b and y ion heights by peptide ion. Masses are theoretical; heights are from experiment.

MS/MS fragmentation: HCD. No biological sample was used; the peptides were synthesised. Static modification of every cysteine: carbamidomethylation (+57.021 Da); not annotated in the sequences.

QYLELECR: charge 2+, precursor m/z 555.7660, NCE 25
982.466 : 9 y7
819.403 : 80 y6
706.319 : 92 y5
577.276 : 100 y4
534.256 : 3 b4
491.737 : 2 y7^2+
464.192 : 59 y3
410.205 : 15 y6^2+
405.213 : 11 b3
353.663 : 1 y5^2+
335.150 : 35 y2
292.129 : 24 b2
289.142 : 1 y4^2+
175.119 : 7 y1

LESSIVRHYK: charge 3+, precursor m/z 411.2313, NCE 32
989.553 : 2 y8
902.521 : 8 y7
815.489 : 12 y6
702.405 : 65 y5
603.336 : 100 y4
559.801 : 13 y9^2+
495.280 : 43 y8^2+
451.764 : 18 y7^2+
417.198 : 2 b4
408.248 : 12 y6^2+
351.706 : 29 y5^2+
302.172 : 48 y4^2+
243.134 : 21 b2
147.113 : 2 y1

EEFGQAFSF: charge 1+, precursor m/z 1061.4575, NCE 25
932.415 : 1 y8
896.378 : 24 b8
809.346 : 55 b7
803.372 : 27 y7
662.278 : 100 b6
656.304 : 13 y6
599.282 : 11 y5
591.241 : 38 b5
471.224 : 5 y4
463.182 : 7 b4
406.161 : 16 b3
400.187 : 8 y3
259.092 : 11 b2
253.118 : 9 y2

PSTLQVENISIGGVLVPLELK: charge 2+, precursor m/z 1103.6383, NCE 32
1679.994 : 5 y16
1607.900 : 2 b16
1580.926 : 6 y15
1508.832 : 2 b15
1451.883 : 5 y14
1395.748 : 2 b14
1337.840 : 4 y13
1296.679 : 1 b13
1224.756 : 17 y12
1182.636 : 2 b11
1137.724 : 5 y11
1069.552 : 3 b10
1024.640 : 16 y10
982.520 : 15 b9
967.619 : 4 y9
869.436 : 8 b8
811.529 : 7 y7
755.393 : 9 b7
698.445 : 10 y6
626.351 : 15 b6
599.376 : 100 y5
527.282 : 21 b5
502.324 : 2 y4
399.224 : 8 b4
389.239 : 6 y3
286.140 : 11 b3
260.197 : 6 y2
185.092 : 3 b2
147.113 : 3 y1

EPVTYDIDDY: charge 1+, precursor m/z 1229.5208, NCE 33
818.393 : 14 b7
705.309 : 71 b6
590.282 : 36 b5
525.219 : 14 y4
427.219 : 100 b4
412.135 : 36 y3
326.171 : 50 b3
297.108 : 50 y2
227.103 : 57 b2
182.081 : 43 y1

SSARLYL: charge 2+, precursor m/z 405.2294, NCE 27
722.420 : 33 y6
678.357 : 94 b6
635.388 : 100 y5
564.350 : 13 y4
515.294 : 37 b5
402.210 : 12 b4
339.682 : 12 b6^2+
295.165 : 15 y2
258.150 : 3 b5^2+
175.071 : 23 b2
132.102 : 80 y1

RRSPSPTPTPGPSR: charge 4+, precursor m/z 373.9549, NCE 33
539.294 : 2 b10^2+
513.278 : 69 y5
490.767 : 12 b9^2+
440.243 : 3 b8^2+
416.225 : 47 y4
391.717 : 100 b7^2+
359.204 : 22 y3
341.193 : 6 b6^2+
292.667 : 23 b5^2+
262.151 : 5 y2
257.143 : 19 y5^2+
200.624 : 2 b3^2+
180.106 : 4 y3^2+
175.119 : 16 y1
157.108 : 1 b2^2+

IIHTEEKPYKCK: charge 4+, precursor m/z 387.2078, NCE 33
1182.582 : 2 y9
1081.535 : 3 y8
952.492 : 8 y7
823.449 : 9 y6
695.354 : 100 y5
660.324 : 19 y10^2+
598.302 : 29 y4
591.795 : 59 y9^2+
541.271 : 7 y8^2+
478.247 : 18 y11^3+
476.750 : 10 y7^2+
467.239 : 2 b11^3+
440.552 : 76 y10^3+
412.228 : 9 y6^2+
364.234 : 6 b3
348.181 : 61 y5^2+
307.143 : 49 y2
182.621 : 1 b3^2+
147.113 : 10 y1

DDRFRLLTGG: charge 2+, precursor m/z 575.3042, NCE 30
763.446 : 4 y7
537.788 : 2 b9^2+
517.791 : 100 y9^2+
509.277 : 3 b8^2+
460.277 : 39 y5
458.754 : 3 b7^2+
402.212 : 1 b6^2+
387.162 : 2 b3
345.670 : 3 b5^2+
234.108 : 7 y3
133.061 : 4 y2

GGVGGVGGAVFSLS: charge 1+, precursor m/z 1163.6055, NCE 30
1058.563 : 11 b13
1049.563 : 2 y12
950.494 : 6 y11
945.479 : 14 b12
893.473 : 5 y10
858.447 : 25 b11
836.451 : 3 y9
737.383 : 5 y8
711.378 : 67 b10
680.361 : 19 y7
623.340 : 4 y6
612.310 : 100 b9
552.303 : 38 y5
541.273 : 13 b8
484.251 : 14 b7
453.234 : 95 y4
427.230 : 45 b6
328.162 : 34 b5
306.166 : 6 y3
271.140 : 16 b4
219.134 : 9 y2
214.119 : 14 b3

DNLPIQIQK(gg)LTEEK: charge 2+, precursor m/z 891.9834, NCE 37
1440.806 : 13 y11
1343.753 : 6 y10
1230.669 : 13 y9
1102.610 : 19 y8
989.526 : 13 y7
861.468 : 17 y6
619.330 : 16 y5
506.246 : 20 y4
440.214 : 4 b4
405.198 : 3 y3
343.161 : 11 b3
276.155 : 9 y2
230.077 : 100 b2
147.113 : 7 y1

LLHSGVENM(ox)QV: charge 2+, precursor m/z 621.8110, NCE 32
1125.536 : 7 b10
997.477 : 49 b9
850.442 : 100 b8
736.399 : 57 b7
607.356 : 58 b6
508.288 : 20 b5
507.223 : 5 y4
499.242 : 62 b9^2+
451.266 : 19 b4
425.725 : 31 b8^2+
393.180 : 12 y3
364.234 : 59 b3
246.145 : 25 y2
227.175 : 7 b2
118.086 : 7 y1